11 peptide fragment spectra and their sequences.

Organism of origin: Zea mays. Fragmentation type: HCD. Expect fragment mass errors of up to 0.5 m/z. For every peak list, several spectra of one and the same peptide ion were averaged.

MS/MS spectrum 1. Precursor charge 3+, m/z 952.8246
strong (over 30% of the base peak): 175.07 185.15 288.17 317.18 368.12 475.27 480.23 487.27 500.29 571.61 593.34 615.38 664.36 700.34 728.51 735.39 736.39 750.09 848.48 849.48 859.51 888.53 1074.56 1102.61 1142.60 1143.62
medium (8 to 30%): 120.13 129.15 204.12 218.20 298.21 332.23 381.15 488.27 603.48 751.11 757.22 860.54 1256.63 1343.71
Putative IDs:
1. HGSVVIAAITSC[Carbamidomethyl]TN[Deamidated]TSNPSVMLGAGLVAK (prob. 0.90)
2. HGSVVIAAITSC[Carbamidomethyl]TNTSN[Deamidated]PSVMLGAGLVAK (prob. 0.10)
Calculated mass: 2855.4521 Da
Assignments under the best match:
- 129.15: y1-H2O
- 218.20: y2
- 317.18: y3
- 368.12: b8 2+
- 381.15: b4
- 475.27: b10 2+
- 480.23: b5
- 487.27: y5
- 593.34: b6
- 615.38: y7
- 664.36: b7
- 728.51: y8
- 735.39: b8
- 736.39: b8 isotope
- 757.22: b15 2+
- 848.48: b9
- 849.48: b9 isotope
- 859.51: y9
- 860.54: y9 isotope
- 1142.60: y12
- 1143.62: y12 isotope
- 1256.63: y13
- 1343.71: y14

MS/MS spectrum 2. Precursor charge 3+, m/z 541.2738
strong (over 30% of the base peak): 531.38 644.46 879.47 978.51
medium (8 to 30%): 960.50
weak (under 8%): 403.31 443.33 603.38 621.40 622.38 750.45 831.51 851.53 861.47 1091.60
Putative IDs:
1. FKTDEEEVIAGLDR (prob. 0.90)
Calculated mass: 1620.7995 Da
Assignments:
- 403.31: y3
- 443.33: y4-NH3
- 531.38: y5
- 603.38: b5-H2O
- 621.40: b5
- 622.38: b5 isotope
- 644.46: y6
- 750.45: b6
- 861.47: b7-H2O
- 879.47: b7
- 960.50: b8-H2O
- 978.51: b8
- 1091.60: b9

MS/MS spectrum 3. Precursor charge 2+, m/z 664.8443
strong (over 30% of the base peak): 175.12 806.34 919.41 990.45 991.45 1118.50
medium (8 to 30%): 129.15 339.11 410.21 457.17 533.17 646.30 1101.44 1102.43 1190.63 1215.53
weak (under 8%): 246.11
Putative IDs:
1. IPQAIC[Carbamidomethyl]IC[Carbamidomethyl]PTR (prob. 0.99)
Calculated mass: 1327.6741 Da
Assignments:
- 175.12: y1
- 339.11: b3
- 410.21: b4
- 533.17: y4
- 646.30: y5
- 806.34: y6
- 919.41: y7
- 990.45: y8
- 991.45: y8 isotope
- 1101.44: y9-NH3
- 1102.43: y9-NH3 isotope
- 1118.50: y9
- 1215.53: y10

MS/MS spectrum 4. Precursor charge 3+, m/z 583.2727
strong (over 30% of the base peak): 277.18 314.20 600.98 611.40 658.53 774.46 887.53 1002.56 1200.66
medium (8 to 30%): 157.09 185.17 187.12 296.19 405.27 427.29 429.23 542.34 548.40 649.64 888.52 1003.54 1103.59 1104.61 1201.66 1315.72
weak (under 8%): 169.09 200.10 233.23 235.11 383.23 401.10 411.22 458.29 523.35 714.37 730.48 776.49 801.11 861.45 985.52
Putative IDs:
1. FEGVDPTDLYANHNR (prob. 0.99)
Calculated mass: 1746.7962 Da
Assignments:
- 157.09: y1-H2O
- 277.18: b2
- 401.10: y10 3+
- 405.27: a4
- 523.35: y4-NH3
- 548.40: b5
- 600.98: y10 2+
- 611.40: y5
- 649.64: y11-H2O 2+
- 658.53: y11 2+
- 730.48: b13 2+
- 774.46: y6
- 801.11: y14 2+
- 861.45: b8
- 887.53: y7
- 888.52: y7 isotope
- 985.52: y8-NH3
- 1002.56: y8
- 1003.54: y8 isotope
- 1103.59: y9
- 1104.61: y9 isotope
- 1200.66: y10
- 1201.66: y10 isotope
- 1315.72: y11

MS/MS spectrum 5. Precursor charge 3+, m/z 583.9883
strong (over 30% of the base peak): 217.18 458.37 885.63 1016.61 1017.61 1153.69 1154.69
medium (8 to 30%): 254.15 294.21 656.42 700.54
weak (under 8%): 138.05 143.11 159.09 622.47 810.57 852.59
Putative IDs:
1. IMPVGVHMGQLELGLR (prob. 0.90)
Calculated mass: 1748.9430 Da
Assignments:
- 217.18: a2
- 294.21: y5 2+
- 458.37: y4
- 700.54: y6
- 885.63: y8
- 1016.61: y9
- 1017.61: y9 isotope
- 1153.69: y10
- 1154.69: y10 isotope

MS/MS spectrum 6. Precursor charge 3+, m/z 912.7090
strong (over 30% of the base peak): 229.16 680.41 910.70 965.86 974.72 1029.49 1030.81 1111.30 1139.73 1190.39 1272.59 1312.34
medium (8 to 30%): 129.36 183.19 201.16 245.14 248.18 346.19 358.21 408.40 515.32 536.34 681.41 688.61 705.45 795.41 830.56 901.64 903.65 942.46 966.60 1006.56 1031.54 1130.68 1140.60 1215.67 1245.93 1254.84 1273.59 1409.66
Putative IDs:
1. IDETGC[Carbamidomethyl]LQC[Carbamidomethyl]SYHGWSFDGSGAC[Carbamidomethyl]TK (prob. 0.99)
Calculated mass: 2735.1050 Da
Assignments:
- 201.16: a2
- 229.16: b2
- 248.18: y2
- 358.21: b3
- 408.40: y3
- 515.32: y10 2+
- 536.34: y5
- 680.41: y7
- 681.41: y7 isotope
- 705.45: y13 2+
- 795.41: y8
- 830.56: y15 2+
- 901.64: y16-H2O 2+
- 910.70: y16 2+
- 942.46: y9
- 974.72: y17 2+
- 1029.49: y10
- 1030.81: y18 2+
- 1111.30: y19 2+
- 1130.68: y20-H2O 2+
- 1139.73: y20 2+
- 1190.39: y21 2+
- 1215.67: y11
- 1254.84: y22 2+
- 1272.59: y12
- 1273.59: y12 isotope
- 1312.34: y23 2+
- 1409.66: y13

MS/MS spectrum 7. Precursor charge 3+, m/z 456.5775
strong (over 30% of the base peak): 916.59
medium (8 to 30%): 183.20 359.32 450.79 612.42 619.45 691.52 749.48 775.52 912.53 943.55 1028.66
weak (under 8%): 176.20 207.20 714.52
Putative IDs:
1. HASRPEAYPALR (prob. 0.90)
Calculated mass: 1366.7106 Da
Assignments:
- 359.32: y3
- 450.79: parent-H2O 3+
- 619.45: y5
- 749.48: b7
- 912.53: b8
- 916.59: y8

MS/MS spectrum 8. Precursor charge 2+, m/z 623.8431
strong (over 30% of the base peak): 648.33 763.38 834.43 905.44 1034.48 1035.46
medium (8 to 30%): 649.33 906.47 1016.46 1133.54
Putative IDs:
1. IVEAADIFVGGR (prob. 0.99)
Calculated mass: 1245.6717 Da; From protein: Ferredoxin--nitrite reductase, chloroplastic (NIR, P17847)
Assignments:
- 648.33: y6
- 649.33: y6 isotope
- 763.38: y7
- 834.43: y8
- 905.44: y9
- 906.47: y9 isotope
- 1016.46: y10-H2O
- 1034.48: y10
- 1035.46: y10 isotope
- 1133.54: y11

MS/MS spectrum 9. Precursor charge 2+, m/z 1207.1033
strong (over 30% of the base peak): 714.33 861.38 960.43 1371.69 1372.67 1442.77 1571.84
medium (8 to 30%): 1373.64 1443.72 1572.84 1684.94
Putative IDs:
1. GVEVTDGAIEAPNSIVFPQAENR (prob. 0.90)
Calculated mass: 2412.1921 Da
Assignments:
- 714.33: y6
- 861.38: y7
- 960.43: y8
- 1371.69: y12
- 1372.67: y12 isotope
- 1442.77: y13
- 1443.72: y13 isotope
- 1571.84: y14
- 1572.84: y14 isotope
- 1684.94: y15

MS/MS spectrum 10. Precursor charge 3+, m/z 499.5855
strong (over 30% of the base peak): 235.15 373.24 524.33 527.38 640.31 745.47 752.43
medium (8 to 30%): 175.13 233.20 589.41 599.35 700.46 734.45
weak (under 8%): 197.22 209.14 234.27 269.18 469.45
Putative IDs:
1. KPPGFAFIDFDDK (prob. 0.90)
Calculated mass: 1495.7347 Da
Assignments:
- 209.14: b2-NH3
- 373.24: b7 2+
- 524.33: y4
- 527.38: b5
- 734.45: y6-H2O
- 745.47: b7
- 752.43: y6

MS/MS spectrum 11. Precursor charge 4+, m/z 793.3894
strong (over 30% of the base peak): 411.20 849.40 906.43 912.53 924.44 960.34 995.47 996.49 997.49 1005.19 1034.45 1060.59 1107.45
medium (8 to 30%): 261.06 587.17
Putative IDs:
1. IM[Oxidation]IHQPLGGAQGQETDLEIQANEM[Oxidation]LHHK (prob. 0.90)
Calculated mass: 3169.5285 Da
Assignments:
- 261.06: b2
- 849.40: b7
- 906.43: b8
- 912.53: y15 2+
- 924.44: y7
- 995.47: y8
- 1005.19: y17 2+
- 1034.45: b10